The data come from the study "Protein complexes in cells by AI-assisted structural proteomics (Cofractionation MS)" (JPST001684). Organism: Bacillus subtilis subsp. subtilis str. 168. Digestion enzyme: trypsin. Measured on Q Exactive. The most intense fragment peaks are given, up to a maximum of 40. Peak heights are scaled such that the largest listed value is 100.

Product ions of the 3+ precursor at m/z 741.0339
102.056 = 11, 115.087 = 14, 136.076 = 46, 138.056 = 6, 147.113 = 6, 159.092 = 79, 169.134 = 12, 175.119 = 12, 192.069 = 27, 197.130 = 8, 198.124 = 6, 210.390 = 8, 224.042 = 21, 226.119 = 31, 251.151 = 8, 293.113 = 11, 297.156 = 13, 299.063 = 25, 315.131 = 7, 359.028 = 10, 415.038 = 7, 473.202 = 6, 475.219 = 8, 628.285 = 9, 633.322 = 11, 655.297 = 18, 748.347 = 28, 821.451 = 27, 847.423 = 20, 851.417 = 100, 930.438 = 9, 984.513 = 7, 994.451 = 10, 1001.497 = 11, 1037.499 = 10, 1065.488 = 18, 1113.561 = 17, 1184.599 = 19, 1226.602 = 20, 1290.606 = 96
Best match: no peptide assigned
Observed mass: 2220.080 Da